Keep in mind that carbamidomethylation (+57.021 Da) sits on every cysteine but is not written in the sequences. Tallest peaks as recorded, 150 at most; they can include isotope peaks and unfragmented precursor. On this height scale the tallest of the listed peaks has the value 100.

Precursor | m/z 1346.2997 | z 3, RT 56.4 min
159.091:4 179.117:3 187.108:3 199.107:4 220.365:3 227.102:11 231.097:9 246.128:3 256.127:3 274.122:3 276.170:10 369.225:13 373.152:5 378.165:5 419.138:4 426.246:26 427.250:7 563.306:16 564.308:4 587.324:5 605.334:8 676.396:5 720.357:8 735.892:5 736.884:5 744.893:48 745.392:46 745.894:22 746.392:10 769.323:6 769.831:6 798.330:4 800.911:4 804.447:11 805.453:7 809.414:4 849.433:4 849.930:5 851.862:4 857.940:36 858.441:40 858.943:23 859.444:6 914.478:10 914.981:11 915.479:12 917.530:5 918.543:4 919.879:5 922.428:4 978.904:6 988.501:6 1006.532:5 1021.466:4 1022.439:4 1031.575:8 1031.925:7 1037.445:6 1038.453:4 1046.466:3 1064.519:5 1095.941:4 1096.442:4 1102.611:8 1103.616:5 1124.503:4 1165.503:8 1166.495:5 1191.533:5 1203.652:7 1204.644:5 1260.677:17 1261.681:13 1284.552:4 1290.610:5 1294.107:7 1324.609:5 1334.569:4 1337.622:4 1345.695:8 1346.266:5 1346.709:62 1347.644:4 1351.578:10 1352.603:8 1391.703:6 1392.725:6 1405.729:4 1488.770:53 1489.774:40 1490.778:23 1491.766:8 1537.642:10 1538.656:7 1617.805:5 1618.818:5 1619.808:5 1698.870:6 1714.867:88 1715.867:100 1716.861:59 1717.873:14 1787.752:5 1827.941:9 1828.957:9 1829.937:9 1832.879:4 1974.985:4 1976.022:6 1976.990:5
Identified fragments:
* 159.09 = immonium W
* 199.11 = internal PE-CO
* 227.10 = internal PE
* 231.10 = b2+
* 276.17 = internal FK
* 369.23 = y3+
* 378.17 = b3+
* 426.25 = y4+
* 427.25 = y4+ M+1
* 563.31 = y5+
* 564.31 = y5+ M+1
* 587.32 = b5-H2O+
* 605.33 = b5+
* 676.40 = y6+
* 720.36 = b6+
* 735.89 = y14-H2O++
* 744.89 = y14++
* 745.39 = y14++ M+1
* 745.89 = y14++ M+2
* 746.39 = y14++ M+3
* 800.91 = y15-NH3++
* 804.45 = y7+
* 805.45 = y7+ M+1
* 809.41 = y15++
* 849.43 = y16-NH3++
* 849.93 = y16-NH3++ M+1
* 857.94 = y16++
* 858.44 = y16++ M+1
* 858.94 = y16++ M+2
* 859.44 = y16++ M+3
* 914.48 = y17++
* 914.98 = y17++ M+1
* 915.48 = y17++ M+2
* 917.53 = y8+
* 922.43 = b8+
* 1031.58 = y9+
* 1031.93 = b17++
* 1037.45 = b9+
* 1038.45 = b9+ M+1
* 1102.61 = y10+
* 1103.62 = y10+ M+1
* 1165.50 = b10+
* 1203.65 = y11+
* 1260.68 = y12+
* 1261.68 = y12+ M+1
* 1391.70 = y13+
* 1488.77 = y14+
* 1489.77 = y14+ M+1
* 1490.78 = y14+ M+2
* 1617.81 = y15+
* 1618.82 = y15+ M+1
* 1619.81 = y15+ M+2
* 1714.87 = y16+
* 1715.87 = y16+ M+1
* 1716.86 = y16+ M+2
* 1717.87 = y16+ M+3
* 1827.94 = y17+
* 1828.96 = y17+ M+1
ID: TEFKVDSDDQW[+15.9949]GEYSCVFLPEPMGTANIQLHGPPR, probability 90%
Monoisotopic mass: 4035.8408 Da | Precursor mass error: +9.0 ppm | Bonds covered: 23 of 34 | Species: Homo sapiens | Observed mass: 4035.877 Da | Residues the ladder does not order: T1-E2, K4-V5, S7-D8, W11-V17, P33-R35

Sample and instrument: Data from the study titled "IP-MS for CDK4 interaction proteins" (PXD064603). Material from Homo sapiens was analysed. Sample details: strain: HEK-293T; material: cells; genotype: Flag-CDK4 overexpression; treatment: anti-Flag immunoprecipitation; time: 48 h after transfection; extract: Flag M2-agarose pull-down, SDS-PAGE. The protein sample was treated with trypsin for digestion. Peptides were fragmented with HCD and the spectra were recorded on Orbitrap Fusion Lumos.